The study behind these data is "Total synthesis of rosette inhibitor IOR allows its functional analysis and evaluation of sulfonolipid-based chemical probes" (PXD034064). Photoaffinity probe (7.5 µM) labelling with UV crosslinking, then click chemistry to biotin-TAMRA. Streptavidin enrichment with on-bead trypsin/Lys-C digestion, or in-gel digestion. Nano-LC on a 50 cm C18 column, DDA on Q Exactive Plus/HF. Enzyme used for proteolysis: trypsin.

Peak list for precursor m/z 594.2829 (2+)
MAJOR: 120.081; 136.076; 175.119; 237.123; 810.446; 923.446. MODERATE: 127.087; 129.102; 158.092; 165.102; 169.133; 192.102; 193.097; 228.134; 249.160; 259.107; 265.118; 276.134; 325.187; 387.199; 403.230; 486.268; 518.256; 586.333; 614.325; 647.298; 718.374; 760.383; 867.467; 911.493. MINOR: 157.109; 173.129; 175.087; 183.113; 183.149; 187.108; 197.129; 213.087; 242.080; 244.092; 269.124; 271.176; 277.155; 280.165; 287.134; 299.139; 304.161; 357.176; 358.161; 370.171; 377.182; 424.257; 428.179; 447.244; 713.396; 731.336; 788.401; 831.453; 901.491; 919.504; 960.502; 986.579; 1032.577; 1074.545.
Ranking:
- TYYLEDVER: 99%
Modifications: none; Chemical formula: C53H78N12O19; Monoisotopic mass: 1186.5506 Da; Precursor error: +0.5 ppm; Bonds covered: 7 of 8; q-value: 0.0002; Protein match: non-specific serine/threonine protein kinase (PTSG_03674, F2U695); Location: 487-495; Protein's organism: Salpingoeca rosetta; Measured neutral mass: 1186.551 Da
Matched peaks: 136.076 is immonium Y, 157.109 is y1-H2O, 158.092 is y1-NH3, 175.119 is y1, 237.123 is a2, 249.160 is int. YL-CO, 265.118 is b2, 277.155 is int. YL, 287.134 is y2-NH3, 304.161 is y2, 358.161 is int. LED, 403.230 is y3, 428.179 is b3, 518.256 is y4, 647.298 is y5, 760.383 is y6, 923.446 is y7